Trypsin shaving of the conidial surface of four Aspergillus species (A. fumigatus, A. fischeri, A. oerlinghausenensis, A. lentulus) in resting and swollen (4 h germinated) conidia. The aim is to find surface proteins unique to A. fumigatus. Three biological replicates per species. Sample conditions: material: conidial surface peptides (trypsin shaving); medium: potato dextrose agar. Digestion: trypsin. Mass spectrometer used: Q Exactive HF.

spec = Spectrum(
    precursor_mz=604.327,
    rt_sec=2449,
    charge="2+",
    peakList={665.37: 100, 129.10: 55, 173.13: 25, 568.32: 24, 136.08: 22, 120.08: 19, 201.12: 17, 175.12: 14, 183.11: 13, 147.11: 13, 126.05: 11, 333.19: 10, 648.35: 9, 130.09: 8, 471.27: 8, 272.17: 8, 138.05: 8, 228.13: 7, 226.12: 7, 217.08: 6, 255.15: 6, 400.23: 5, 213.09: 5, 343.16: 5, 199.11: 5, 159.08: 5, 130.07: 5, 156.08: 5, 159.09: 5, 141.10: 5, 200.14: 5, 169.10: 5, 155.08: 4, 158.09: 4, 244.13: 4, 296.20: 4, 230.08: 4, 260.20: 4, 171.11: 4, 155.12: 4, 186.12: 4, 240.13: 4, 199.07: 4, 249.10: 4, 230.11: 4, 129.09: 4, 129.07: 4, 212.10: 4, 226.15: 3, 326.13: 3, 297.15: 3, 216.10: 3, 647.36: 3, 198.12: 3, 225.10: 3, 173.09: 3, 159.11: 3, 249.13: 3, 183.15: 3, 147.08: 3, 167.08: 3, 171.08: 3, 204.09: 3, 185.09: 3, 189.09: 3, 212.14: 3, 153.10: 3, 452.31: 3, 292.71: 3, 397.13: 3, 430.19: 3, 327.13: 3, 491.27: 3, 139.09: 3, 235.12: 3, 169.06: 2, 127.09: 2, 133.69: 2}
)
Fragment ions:
y1	175.12
y2	272.17
y4	400.23
y5	471.27
y6	568.32
y7	665.37
y7++	333.19
b2	201.12
y1-NH3	158.09
y2-NH3	255.15
y7-NH3	648.35
b2-H2O	183.11
b3-H2O	296.20
a2	173.13
internal-AG	129.07
internal-PA-CO	141.10
internal-PA	169.10
internal-DP-CO	185.09
internal-LN-CO	200.14
internal-DP	213.09
internal-PAG	226.12
internal-LN	228.13
internal-ND	230.08
internal-NDP	327.13
internal-LND	343.16
Candidate: LSLNDPPAGAPR
Certainty: 0.99
Elemental formula: C52H86N16O17 | Calculated monoisotopic mass: 1206.6357 Da | Matched intensity: 50% | From protein: U6 snRNA-associated Sm-like protein LSm1 (LSM1, A0AAN4TA66) | Location: 4-15 | Neutral mass: 1206.639 Da | Order not shown by the fragments: L1-S2, L3-D5, G9-A10